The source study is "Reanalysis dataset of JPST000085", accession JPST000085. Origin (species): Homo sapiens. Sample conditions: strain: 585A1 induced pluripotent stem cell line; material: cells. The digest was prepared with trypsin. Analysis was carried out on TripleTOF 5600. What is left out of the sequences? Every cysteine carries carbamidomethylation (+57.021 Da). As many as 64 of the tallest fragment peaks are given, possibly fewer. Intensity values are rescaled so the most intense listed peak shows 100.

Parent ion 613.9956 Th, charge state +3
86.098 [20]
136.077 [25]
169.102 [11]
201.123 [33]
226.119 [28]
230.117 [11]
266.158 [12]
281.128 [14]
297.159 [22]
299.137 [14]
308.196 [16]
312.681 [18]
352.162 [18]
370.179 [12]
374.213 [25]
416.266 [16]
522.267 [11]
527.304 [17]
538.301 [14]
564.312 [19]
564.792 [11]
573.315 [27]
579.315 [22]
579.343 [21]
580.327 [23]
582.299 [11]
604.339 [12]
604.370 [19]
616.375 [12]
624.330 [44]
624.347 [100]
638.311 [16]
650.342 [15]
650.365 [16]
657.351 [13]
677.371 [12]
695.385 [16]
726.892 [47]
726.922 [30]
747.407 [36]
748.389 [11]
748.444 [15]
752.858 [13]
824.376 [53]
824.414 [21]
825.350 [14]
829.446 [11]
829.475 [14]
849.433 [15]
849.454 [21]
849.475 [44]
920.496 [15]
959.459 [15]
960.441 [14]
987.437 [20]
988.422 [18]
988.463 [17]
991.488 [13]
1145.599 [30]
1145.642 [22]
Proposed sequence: ASASAPPLPQAPQPPAPSR (highly likely, 90%)
Molecular formula: C81H130N24O25 | Calculated mass: 1838.9639 Da | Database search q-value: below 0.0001 | Protein: E3 ubiquitin-protein ligase TRIM71 (TRIM71, Q2Q1W2) | Protein positions: 160-178 | Species: Homo sapiens | Measured neutral mass: 1838.965 Da
Identified fragments:
y5	527.304
y6	624.347
y6^2	312.681
y8	849.454
y11	1145.599
y11^2	573.315
y14^2	726.892
b3	230.117
b7	582.299
b8	695.385
b10	920.496
y11-H2O^2	564.312
y11-NH3^2	564.792
b4-H2O	299.137
b5-H2O	370.179
b8-H2O	677.371
internal PQA	297.159
imm. L/I	86.098